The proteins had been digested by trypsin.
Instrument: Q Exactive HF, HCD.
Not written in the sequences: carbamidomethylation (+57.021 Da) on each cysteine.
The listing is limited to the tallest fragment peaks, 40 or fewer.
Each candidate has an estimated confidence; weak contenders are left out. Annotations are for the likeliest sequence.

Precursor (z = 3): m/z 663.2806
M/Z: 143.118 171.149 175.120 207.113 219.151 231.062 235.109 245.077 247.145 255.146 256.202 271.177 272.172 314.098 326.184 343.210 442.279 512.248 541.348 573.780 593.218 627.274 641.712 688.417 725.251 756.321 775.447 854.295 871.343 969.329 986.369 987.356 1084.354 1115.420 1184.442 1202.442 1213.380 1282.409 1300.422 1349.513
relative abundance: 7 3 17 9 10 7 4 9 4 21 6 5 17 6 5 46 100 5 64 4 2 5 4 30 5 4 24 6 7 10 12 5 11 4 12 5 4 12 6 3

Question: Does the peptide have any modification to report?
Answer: Reportable modification: yes; phosphorylation on S5.

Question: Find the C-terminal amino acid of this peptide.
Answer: Arginine, symbol R.

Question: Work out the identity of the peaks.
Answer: [(175.12, "y1"), (272.17, "y2"), (343.21, "y3"), (442.28, "y4"), (541.35, "y5"), (688.42, "y6"), (775.45, "y7"), (271.18, "b3"), (725.25, "b7"), (854.30, "b8"), (969.33, "b9"), (1084.35, "b10"), (1300.42, "b12"), (255.15, "y2-NH3"), (326.18, "y3-NH3"), (512.25, "b6-H3PO4"), (627.27, "b7-H3PO4"), (756.32, "b8-H3PO4"), (871.34, "b9-H3PO4"), (986.37, "b10-H3PO4"), (1115.42, "b11-H3PO4"), (1202.44, "b12-H3PO4"), (1282.41, "b12-H2O"), (641.71, "b12-H2O 2+"), (1349.51, "b13-H3PO4"), (207.11, "internal SF-CO"), (219.15, "internal FV-CO"), (231.06, "internal DD"), (235.11, "internal SF"), (245.08, "internal DE"), (247.15, "internal FV")]

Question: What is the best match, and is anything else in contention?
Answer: KAAGS[Phospho]DDEDDESFVVAPR (very high, 99%)

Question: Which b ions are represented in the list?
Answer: b3, b7, b8, b9, b10 and b12.

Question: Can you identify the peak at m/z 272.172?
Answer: m/z 272.172 represents y2, namely the last 2 residues (PR), charge 1+.

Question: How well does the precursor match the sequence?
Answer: Calc. m/z 663.2809, error -0.4 ppm.